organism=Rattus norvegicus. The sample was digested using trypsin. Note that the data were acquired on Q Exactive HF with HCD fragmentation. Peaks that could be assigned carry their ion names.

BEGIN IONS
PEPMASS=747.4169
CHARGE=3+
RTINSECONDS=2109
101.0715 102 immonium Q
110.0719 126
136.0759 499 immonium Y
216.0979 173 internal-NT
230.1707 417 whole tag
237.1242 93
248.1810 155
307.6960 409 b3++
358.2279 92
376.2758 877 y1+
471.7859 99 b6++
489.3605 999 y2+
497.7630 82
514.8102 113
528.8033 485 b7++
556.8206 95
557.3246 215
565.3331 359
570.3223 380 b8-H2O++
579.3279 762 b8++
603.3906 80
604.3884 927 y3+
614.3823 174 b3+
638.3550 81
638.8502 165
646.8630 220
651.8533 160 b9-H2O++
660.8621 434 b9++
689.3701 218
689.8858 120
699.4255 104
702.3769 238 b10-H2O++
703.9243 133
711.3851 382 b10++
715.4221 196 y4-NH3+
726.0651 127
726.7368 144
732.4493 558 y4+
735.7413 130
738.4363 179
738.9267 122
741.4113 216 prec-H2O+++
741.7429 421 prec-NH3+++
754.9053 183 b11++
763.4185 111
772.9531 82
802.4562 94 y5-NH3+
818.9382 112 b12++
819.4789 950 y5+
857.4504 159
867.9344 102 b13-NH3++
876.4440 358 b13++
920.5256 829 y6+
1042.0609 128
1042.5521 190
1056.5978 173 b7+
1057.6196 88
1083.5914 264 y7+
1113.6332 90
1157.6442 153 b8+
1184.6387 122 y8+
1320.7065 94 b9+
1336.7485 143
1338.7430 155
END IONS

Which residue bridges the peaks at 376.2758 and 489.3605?
The two peaks differ by 113.0847; this matches leucine or isoleucine (L/I), residue mass 113.0841.

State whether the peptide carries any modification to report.
Yes. Modification list: a TMT 6/10/11-plex tag on the N-terminus and a TMT 6/10/11-plex tag on K15.

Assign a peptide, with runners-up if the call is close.
[TMT6plex]-RLDINTNTYTSQDLK[TMT6plex]
Confidence: 0.99